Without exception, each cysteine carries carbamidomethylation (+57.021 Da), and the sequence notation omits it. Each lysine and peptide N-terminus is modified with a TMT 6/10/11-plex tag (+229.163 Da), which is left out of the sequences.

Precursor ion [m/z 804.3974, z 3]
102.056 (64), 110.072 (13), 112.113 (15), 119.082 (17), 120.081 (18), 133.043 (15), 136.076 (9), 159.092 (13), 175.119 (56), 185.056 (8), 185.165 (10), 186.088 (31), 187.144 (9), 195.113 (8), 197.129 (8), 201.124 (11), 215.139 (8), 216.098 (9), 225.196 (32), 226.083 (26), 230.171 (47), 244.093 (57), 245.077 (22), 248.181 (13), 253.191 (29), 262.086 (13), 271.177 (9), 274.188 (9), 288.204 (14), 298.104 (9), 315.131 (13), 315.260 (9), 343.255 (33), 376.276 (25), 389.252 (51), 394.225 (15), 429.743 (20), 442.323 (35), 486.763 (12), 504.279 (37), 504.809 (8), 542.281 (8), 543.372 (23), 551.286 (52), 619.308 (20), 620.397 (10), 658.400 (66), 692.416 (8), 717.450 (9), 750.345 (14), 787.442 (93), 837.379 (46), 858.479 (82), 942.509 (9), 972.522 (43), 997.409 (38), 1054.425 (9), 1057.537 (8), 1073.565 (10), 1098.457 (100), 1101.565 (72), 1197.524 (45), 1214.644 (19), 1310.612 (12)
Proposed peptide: IVTDEANELVTCSMDDTLR
P(correct): 99%
Modified residues: only the fixed ones
Bonds covered: 18 of 18
From protein: WD repeat domain 1 (WDR1, I3KX23)
Position in protein: 371-389
Organism: Oreochromis niloticus
Order not fixed by the main ion series: none
Identified fragments:
102.056	Imm-E
133.043	Imm-C(cam)
175.119	y1
186.088	internal-AN
187.144	internal-TL-28
197.129	internal-TL-18
201.124	internal-VT
215.139	internal-TL
216.098	internal-NE-28
226.083	internal-NE-18
230.171	whole tag
244.093	internal-NE
245.077	internal-DE
262.086	internal-TC
271.177	y2-17
288.204	y2
315.131	internal-EAN
315.260	a1
343.255	b1
389.252	y3
442.323	b2
504.279	y4
543.372	b3
619.308	y5
658.400	b4
750.345	y6
787.442	b5
837.379	y7
858.479	b6
972.522	b7
997.409	y8
1073.565	a8
1098.457	y9
1101.565	b8
1197.524	y10
1214.644	b9
1310.612	y11

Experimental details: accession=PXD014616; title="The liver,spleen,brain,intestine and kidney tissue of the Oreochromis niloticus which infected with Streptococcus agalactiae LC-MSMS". The sample was prepared from Oreochromis niloticus niloticus. Tissue lysis in urea/SDS, reduction, alkylation, trypsin digestion, TMT labelling, pooling, high-pH reversed-phase fractionation, then nanoLC C18 with Q Exactive MS/MS (m/z 350-1300). Recorded for this sample: fraction: 5. Protein cleavage by trypsin. MS2 spectra: HCD, acquired on Q Exactive.